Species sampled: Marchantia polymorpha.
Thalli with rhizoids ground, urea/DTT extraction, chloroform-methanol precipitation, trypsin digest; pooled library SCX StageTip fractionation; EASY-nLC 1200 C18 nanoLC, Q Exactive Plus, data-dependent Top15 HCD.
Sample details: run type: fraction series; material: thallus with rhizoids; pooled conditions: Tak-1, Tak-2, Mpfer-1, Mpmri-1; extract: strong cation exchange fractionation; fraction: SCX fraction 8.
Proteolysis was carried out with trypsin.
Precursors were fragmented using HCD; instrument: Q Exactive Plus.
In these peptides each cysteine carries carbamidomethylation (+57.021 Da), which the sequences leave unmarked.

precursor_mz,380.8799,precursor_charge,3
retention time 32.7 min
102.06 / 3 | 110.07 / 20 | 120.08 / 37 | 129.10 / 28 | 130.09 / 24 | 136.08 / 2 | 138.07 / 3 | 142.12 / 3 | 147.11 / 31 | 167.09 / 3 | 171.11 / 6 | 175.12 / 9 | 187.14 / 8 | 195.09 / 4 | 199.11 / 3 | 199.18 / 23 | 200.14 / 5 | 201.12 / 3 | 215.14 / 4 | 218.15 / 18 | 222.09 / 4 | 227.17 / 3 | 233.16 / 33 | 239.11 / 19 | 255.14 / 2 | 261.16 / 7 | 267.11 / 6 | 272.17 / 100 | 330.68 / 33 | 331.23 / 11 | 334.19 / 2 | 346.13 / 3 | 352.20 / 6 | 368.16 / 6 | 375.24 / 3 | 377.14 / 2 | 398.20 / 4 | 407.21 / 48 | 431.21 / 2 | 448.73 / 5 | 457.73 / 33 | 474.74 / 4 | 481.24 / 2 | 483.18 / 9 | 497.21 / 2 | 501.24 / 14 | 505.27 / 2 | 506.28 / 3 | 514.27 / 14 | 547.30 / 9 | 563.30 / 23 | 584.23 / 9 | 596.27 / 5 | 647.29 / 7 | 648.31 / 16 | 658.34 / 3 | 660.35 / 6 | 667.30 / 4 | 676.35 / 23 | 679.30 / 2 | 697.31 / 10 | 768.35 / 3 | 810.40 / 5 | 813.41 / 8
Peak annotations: y1 (147.11); y2 (218.15); y3 (331.23); y5 (547.30); y6 (676.35); y7 (813.41); y7++ (407.21); y8++ (457.73); y9++ (514.27); b2 (227.17); b7 (810.40); y1-H2O (129.10); y1-NH3 (130.09); y2-H2O (200.14); y2-NH3 (201.12); y6-H2O (658.34); y7-H2O++ (398.20); y8-H2O++ (448.73); y9-H2O++ (505.27); a2 (199.18); int(LTH-H2O) (334.19); int(ETD) (346.13); int(LTH) (352.20); int(THE) (368.16); int(LTHE) (481.24); int(HETD) (483.18); E immonium (102.06); H immonium (110.07)
Ranked matches:
1) LLTHETDIAK - 0.99
PTMs: none; Molecular formula: C50H85N13O17; Theoretical neutral mass: 1139.6186 Da; Intensity explained: 47%; Bonds covered: 8 of 9; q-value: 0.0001; Observed mass: 1139.618 Da; Order taken from the database: T6-D7
Probably mixed in: TPGMSLR (2+, m/z 381.20): y1 (175.12); b2 (199.11); y3 (375.24); y4 (506.28); y5 (563.30); y6 (660.35)